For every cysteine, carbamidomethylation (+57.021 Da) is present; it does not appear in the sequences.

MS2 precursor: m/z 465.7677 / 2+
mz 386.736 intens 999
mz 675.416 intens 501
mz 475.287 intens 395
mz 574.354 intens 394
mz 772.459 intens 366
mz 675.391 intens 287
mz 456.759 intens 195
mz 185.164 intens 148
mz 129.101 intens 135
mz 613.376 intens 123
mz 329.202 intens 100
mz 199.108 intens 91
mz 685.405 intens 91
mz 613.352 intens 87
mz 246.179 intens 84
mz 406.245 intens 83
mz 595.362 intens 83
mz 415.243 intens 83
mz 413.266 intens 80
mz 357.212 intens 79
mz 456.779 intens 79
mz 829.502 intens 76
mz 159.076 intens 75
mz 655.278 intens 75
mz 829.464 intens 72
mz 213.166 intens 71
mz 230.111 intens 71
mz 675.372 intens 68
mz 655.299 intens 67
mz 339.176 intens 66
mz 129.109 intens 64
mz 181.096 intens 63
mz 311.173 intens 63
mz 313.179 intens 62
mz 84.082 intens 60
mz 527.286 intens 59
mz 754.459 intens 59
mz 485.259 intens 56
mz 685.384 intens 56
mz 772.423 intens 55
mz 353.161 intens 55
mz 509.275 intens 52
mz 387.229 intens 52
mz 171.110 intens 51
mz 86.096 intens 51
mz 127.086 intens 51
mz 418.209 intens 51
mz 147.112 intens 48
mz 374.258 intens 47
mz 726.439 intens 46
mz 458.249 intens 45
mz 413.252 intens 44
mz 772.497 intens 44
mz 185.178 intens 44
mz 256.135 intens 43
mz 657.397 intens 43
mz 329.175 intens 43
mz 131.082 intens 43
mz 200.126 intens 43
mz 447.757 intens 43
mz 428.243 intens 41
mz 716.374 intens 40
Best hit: TGPTVTQVK
ID confidence: 99%
Other contenders: none close
PTMs: none
Chemical formula: C40H71N11O14
Precursor mass error: +2.8 ppm
Share of listed intensity explained: 60%
Backbone bonds with an ion: 7 of 8
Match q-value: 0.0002
Residues the ladder does not order: T6-Q7
Fragment annotation: y7++ at 386.74; y6 at 675.42; y4 at 475.29; y5 at 574.35; y7 at 772.46; p-H2O++ at 456.76; y1-H2O at 129.10; y6-H2O++ at 329.20; PT internal at 199.11; y2 at 246.18; y8-H2O++ at 406.25; y8++ at 415.24; y3-NH3 at 357.21; b2 at 159.08; y8 at 829.46; TQ internal at 230.11; PT-H2O internal at 181.10; K-NH3 immonium at 84.08; y7-H2O at 754.46; y1 at 147.11; y6-H2O at 657.40; a2 at 131.08

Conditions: Taxon: Homo sapiens. Conditions of this sample: strain: 585A1 induced pluripotent stem cell line; material: cells. Protease: trypsin. Measurements were performed with TripleTOF 5600 as the instrument.